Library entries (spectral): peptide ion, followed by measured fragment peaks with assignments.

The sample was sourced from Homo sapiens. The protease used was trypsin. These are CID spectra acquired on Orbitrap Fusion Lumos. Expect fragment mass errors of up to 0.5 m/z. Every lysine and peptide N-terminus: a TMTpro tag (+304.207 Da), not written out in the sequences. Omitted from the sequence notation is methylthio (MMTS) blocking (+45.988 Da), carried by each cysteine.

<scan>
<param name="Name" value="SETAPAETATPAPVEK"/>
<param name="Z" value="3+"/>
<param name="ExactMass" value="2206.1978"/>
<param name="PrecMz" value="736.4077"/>
<mass>388.84 404.28 451.36 473.02 519.33 520.33 523.34 524.06 537.31 546.38 549.69 564.43 572.91 580.41 581.80 582.40 588.31 618.46 623.50 632.46 662.53 663.28 667.38 668.34 669.87 672.01 681.56 692.51 693.42 699.23 703.51 704.61 707.48 709.79 716.47 718.43 719.45 721.39 724.43 727.54 730.33 776.51 777.47 792.44 805.52 814.55 847.55 848.55 921.55 943.63 944.59 945.58 952.54 953.52 990.53 1045.63 1067.58 1068.57 1162.62 1263.63 1264.67 1310.72 1311.74 1431.75</mass>
<height>339 74 109 584 195 102 224 70 98 84 49 63 503 172 181 61 54 47 69 999 298 128 64 50 265 195 53 64 169 46 46 62 371 52 212 263 73 66 140 276 88 452 89 45 104 72 180 47 48 62 744 176 109 207 75 133 54 103 141 287 91 61 67 68</height>
<assignment>"y4^2+" "" "y1" "y6^2+" "" "" "y7^2+" "" "b8-18^2+" "b8^2+" "" "" "b9-18^2+" "y2" "b9^2+" "" "" "" "b10-18^2+" "b10^2+" "" "" "" "" "" "b11-18^2+" "" "" "b4" "" "" "" "b12-18^2+" "" "b12^2+" "" "" "" "" "" "" "y4" "y4 M+1" "" "b14-18^2+" "b14^2+" "y5" "y5 M+1" "" "" "y6" "y6 M+1" "" "" "b7" "y7" "" "" "b9" "b10" "b10 M+1" "" "" "b12"</assignment>
</scan>
Est. probability: 0.99

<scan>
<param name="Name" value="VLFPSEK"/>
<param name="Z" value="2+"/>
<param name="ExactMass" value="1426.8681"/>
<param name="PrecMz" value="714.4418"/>
<mass>281.17 305.27 323.20 376.33 392.17 404.26 405.17 451.32 516.62 517.40 518.30 538.57 548.43 554.09 562.33 580.41 605.25 631.79 636.38 639.55 643.29 661.39 663.40 664.43 665.42 666.48 667.42 670.66 681.65 685.02 690.23 691.56 696.33 697.18 699.61 700.41 705.57 763.34 764.44 765.35 769.58 902.13 911.46 912.47 977.52 978.58 990.80 991.52 992.15 1023.55 1024.60 1025.58 1123.61 1195.67 1198.82 1250.58 1266.78 1267.74 1268.71 1269.78 1270.72 1271.71 1272.73 1273.75</mass>
<height>46 75 108 89 52 349 40 250 32 388 37 34 49 31 49 50 34 47 75 35 48 31 36 704 123 37 48 32 44 43 74 41 145 49 34 32 250 59 999 122 44 35 346 38 93 40 53 51 45 33 458 78 36 47 38 38 204 266 147 67 219 194 46 99</height>
<assignment>"" "" "" "a1" "" "b1" "b1 M+1" "y1" "" "b2" "b2 M+1" "" "" "" "y2-18" "y2" "" "" "a3" "" "" "" "" "b3" "b3 M+1" "" "y3" "" "" "" "" "" "" "" "" "" "p-18^2+" "" "y4" "y4 M+1" "" "" "y5" "y5 M+1" "b6" "b6 M+1" "" "" "" "" "y6" "y6 M+1" "" "" "" "" "" "" "" "" "" "" "" ""</assignment>
</scan>
Est. probability: 0.99

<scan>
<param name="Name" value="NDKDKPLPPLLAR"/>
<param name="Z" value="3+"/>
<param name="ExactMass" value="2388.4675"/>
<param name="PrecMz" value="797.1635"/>
<mass>534.30 541.40 548.32 549.30 606.46 619.42 646.25 655.08 656.16 666.43 667.43 703.42 715.15 716.46 739.29 743.50 744.93 753.67 756.74 757.56 764.71 765.41 775.91 777.08 779.28 785.67 787.91 791.29 848.68 853.83 862.53 876.57 877.54 921.40 925.30 928.79 977.55 986.11 1002.30 1016.30 1043.30 1070.50 1071.94 1072.67 1079.48 1080.66 1081.61 1082.63 1106.05 1106.87 1107.98 1108.89 1109.62 1115.02 1115.87 1116.90 1117.86 1118.65 1129.30 1130.32 1131.25 1148.73 1308.88 1309.83</mass>
<height>137 243 35 27 35 74 26 805 41 269 34 35 27 29 36 43 28 33 28 230 39 26 31 51 77 40 30 101 100 34 301 209 98 35 31 289 36 44 37 27 91 33 30 34 98 216 466 155 83 103 168 111 37 822 870 999 451 99 41 95 67 32 256 103</height>
<assignment>"b2" "b4^2+" "" "" "" "" "" "y9^2+" "" "y6" "y6 M+1" "" "" "" "" "" "" "" "" "b5^2+" "" "" "" "" "" "" "" "p-18^3+" "" "" "b7^2+" "y8" "y8 M+1" "" "" "y11^2+" "" "y12^2+" "" "b10^2+" "" "" "" "b11^2+" "" "" "b4" "b4 M+1" "" "" "" "" "" "" "" "" "" "" "" "" "" "" "y9" "y9 M+1"</assignment>
</scan>
Est. probability: 0.99